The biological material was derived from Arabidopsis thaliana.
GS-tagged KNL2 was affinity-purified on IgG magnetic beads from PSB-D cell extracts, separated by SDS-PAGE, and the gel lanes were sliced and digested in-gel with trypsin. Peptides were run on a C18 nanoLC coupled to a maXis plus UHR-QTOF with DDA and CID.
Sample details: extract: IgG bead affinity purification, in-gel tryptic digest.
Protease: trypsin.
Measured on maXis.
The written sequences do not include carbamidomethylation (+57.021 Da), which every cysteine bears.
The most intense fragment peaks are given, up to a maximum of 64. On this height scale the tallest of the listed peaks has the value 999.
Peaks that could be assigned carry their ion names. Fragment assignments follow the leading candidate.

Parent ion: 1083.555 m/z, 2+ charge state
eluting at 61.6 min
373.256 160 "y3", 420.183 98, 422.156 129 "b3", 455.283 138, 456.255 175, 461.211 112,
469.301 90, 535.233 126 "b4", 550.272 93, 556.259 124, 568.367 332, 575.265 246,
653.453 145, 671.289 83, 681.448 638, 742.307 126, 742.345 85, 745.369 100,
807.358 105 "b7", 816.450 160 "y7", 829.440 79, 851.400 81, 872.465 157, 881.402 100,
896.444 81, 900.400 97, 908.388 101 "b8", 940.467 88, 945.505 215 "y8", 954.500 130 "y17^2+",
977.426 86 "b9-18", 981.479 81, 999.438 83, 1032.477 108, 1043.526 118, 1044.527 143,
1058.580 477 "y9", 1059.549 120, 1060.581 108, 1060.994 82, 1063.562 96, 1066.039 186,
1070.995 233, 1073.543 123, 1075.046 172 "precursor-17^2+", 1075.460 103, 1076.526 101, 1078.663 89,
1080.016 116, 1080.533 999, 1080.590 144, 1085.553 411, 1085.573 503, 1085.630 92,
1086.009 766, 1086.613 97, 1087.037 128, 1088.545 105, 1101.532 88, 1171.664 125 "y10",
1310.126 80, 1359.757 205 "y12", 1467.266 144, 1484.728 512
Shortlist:
* EEYINSATSILESENLVVR	secure, 99%
Calculated monoisotopic mass: 2165.0852 Da
Share of listed intensity explained: 19%
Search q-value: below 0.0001
Order taken from the database: N5-A7, S13-L16, V17-R19